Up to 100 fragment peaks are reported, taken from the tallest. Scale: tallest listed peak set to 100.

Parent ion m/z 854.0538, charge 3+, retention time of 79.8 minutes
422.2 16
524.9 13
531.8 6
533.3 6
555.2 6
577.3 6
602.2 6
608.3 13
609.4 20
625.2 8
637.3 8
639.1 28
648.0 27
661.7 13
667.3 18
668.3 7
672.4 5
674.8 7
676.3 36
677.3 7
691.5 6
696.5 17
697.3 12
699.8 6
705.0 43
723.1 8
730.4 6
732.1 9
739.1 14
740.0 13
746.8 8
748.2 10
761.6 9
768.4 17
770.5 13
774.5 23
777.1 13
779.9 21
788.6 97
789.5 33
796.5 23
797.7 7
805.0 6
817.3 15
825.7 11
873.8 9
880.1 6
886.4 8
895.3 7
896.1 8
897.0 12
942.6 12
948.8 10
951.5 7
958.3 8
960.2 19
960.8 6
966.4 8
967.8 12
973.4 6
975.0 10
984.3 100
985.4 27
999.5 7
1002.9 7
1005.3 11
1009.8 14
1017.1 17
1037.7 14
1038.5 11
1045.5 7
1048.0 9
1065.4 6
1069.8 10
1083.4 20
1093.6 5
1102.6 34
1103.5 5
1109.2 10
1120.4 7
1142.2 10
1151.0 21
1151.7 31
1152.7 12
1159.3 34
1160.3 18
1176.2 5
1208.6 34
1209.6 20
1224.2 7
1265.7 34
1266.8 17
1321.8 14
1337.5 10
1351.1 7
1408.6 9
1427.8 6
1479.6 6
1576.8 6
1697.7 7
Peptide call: IEIWVMHEIGGPNVESC(cam)GEGSMK as its M+1 isotope
Estimated confidence: 70%
Next best: IEIWVMHEIGGPN(deam)VESC(cam)GEGSMK (10%); something else (20%)
The 1 Da shift has two readings: isotope or deamidation.
Precursor neutral mass: 2559.140 Da (M+1 peak)
Peak labels (first sequence): 422.2 -> y4, 608.3 -> y6, 648.0 -> y12++, 667.3 -> y13-H2O++ or y19-H2O+++, 676.3 -> y13++, 705.0 -> y14++, 739.1 -> b13++, 761.6 -> y15++, 768.4 -> y7, 779.9 -> b14-NH3++ or b14-H2O++, 788.6 -> b14++, 960.2 -> y18++, 966.4 -> y9-H2O, 984.3 -> y9, 985.4 -> y9 isotope, 1005.3 -> b18++, 1009.8 -> y19++, 1065.4 -> y10-H2O, 1069.8 -> b19++, 1083.4 -> y10, 1093.6 -> y20-H2O++, 1102.6 -> y20++, 1151.7 -> b9, 1152.7 -> b9 isotope, 1159.3 -> y21++, 1208.6 -> b10, 1209.6 -> b10 isotope, 1265.7 -> b11, 1266.8 -> b11 isotope, 1408.6 -> y14

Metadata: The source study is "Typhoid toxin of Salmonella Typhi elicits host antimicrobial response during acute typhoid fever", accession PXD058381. Sample organism: Homo sapiens. Conditions of this sample: material: blood plasma, immunodepleted of 14 abundant proteins. The digestion used trypsin. Spectra from LTQ Orbitrap Elite, fragmentation method CID. Fragment m/z values are accurate only to about 0.5.